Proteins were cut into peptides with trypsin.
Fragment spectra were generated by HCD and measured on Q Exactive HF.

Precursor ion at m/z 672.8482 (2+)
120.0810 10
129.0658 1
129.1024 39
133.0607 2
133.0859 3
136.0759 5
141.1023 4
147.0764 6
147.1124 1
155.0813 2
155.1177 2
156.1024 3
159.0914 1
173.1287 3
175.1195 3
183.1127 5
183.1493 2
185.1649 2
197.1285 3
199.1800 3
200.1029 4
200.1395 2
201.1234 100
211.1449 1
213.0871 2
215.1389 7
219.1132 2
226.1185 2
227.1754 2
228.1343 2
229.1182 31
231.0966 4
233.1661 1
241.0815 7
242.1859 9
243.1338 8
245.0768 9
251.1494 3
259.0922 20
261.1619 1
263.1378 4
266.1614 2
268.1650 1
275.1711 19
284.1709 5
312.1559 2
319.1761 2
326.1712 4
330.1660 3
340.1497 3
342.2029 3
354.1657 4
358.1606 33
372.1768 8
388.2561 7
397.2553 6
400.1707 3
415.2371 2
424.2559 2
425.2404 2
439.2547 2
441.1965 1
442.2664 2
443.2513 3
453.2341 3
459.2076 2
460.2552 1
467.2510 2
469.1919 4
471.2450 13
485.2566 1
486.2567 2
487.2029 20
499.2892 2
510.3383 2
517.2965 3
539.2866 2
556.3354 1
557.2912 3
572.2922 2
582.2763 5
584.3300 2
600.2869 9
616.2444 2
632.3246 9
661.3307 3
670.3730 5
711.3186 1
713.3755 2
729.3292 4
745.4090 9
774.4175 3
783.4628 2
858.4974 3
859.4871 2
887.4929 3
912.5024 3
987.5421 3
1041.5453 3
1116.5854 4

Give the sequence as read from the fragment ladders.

Precursor: m/z 672.8482; charge: 2+; neutral mass: 1343.682 Da.

y series, reading in from the C-terminus, initial value water plus a proton (19.018):
y? 147.0764: +128.0586 = a gap that fits Q, or A + G (order open)
y? 275.1711: +128.0947 = K
y? 388.2561: +113.0850 = L/I
y? 517.2965: +129.0404 = E
y? 632.3246: +115.0281 = D
y? 745.4090: +113.0844 = L/I
y? 858.4974: +113.0884 = L/I
y? 987.5421: +129.0447 = E
y? 1116.5854: +129.0433 = E
From the final y ion to the full peptide (MH+): 228.10 = a gap that fits D + L/I, or E + V, or M + P, or N + N (order open)

The b ladder begins at 1.007 (a proton) and is read from the N-terminus:
b2 229.1182: +228.1109 = a gap that fits D + L/I, or E + V, or M + P (order open)
b3 358.1606: +129.0424 = E
b4 487.2029: +129.0423 = E
b5 600.2869: +113.0840 = L/I
b6 713.3755: +113.0886 = L/I

Reading, N- to C-terminus: (228.1109 Da)EELLDELK(128.0586 Da) (unresolved stretches are given as masses). Read L as L or I.

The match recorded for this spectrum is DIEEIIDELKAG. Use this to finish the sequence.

DI accounts for the 228.1109 gap (calc. 228.111).
AG accounts for the 128.0586 gap (calc. 128.059).
Total: 1343.682 Da calculated, 1343.682 Da from the precursor.

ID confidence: secure
Matched peaks: y2-H2O 129.0658, y2 147.0764, int. II-CO 199.1800, int. KA 200.1395, a2 201.1234, int. IE-CO 215.1389, int. II 227.1754, b2 229.1182, int. EE-CO 231.0966, int. EE-H2O 241.0815, int. LK 242.1859, int. IE 243.1338, int. DE 245.0768, int. EE 259.0922, y3 275.1711, a3 330.1660, b3-H2O 340.1497, int. IID 342.2029, int. IEE-H2O 354.1657, b3 358.1606, int. IEE 372.1768, y4 388.2561, int. ELKA 442.2664, a4 459.2076, b4-H2O 469.1919, int. EIID 471.2450, int. IEEI 485.2566, int. DELK 486.2567, b4 487.2029, y5-H2O 499.2892, y5 517.2965, a5 572.2922, b5-H2O 582.2763, b5 600.2869, y6 632.3246, b6 713.3755, y7 745.4090, y8 858.4974, y9 987.5421, y10 1116.5854